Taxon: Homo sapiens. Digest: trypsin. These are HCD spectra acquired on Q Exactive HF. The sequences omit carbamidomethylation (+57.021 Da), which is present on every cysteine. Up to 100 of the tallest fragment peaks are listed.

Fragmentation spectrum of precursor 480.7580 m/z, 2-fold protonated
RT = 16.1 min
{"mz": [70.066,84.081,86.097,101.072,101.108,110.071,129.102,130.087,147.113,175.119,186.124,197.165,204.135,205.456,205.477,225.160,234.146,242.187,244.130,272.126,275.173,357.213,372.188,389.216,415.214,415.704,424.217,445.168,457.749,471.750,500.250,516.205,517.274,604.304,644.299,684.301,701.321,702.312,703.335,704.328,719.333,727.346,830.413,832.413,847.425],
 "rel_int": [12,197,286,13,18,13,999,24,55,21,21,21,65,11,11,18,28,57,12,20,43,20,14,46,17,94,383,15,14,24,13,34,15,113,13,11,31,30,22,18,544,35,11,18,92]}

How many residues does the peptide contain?
The peptide is 9 residues long.

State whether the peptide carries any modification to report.
No modification to report.

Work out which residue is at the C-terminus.
Lysine (K).

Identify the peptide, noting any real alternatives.
IKDSQNAGK, very high, 99%

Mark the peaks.
129.102 -> y1-H2O, 719.333 -> y7, 424.217 -> y8(2+), 86.097 -> L/I immonium, 84.081 -> K-NH3 immonium, 604.304 -> y6, 415.704 -> y8-NH3(2+), 847.425 -> y8, 204.135 -> y2, 242.187 -> b2, 147.113 -> y1, 389.216 -> y4, 275.173 -> y3, 701.321 -> y7-H2O, 702.312 -> y7-NH3, 471.750 -> precursor-H2O(2+), 130.087 -> y1-NH3, 186.124 -> y2-H2O, 357.213 -> b3, 101.108 -> K immonium, 225.160 -> b2-NH3, 415.214 -> y8-H2O(2+), 517.274 -> y5, 445.168 -> DSQN internal, 372.188 -> y4-NH3, 101.072 -> Q immonium, 500.250 -> y5-NH3, 244.130 -> KD internal

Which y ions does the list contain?
y1, y2, y3, y4, y5, y6, y7 and y8.

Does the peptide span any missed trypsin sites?
1 in total, after K2.

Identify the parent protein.
DNA-directed RNA polymerase III subunit RPC6 (POLR3F, Q9H1D9), residues 76 to 84.

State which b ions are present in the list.
b2 and b3.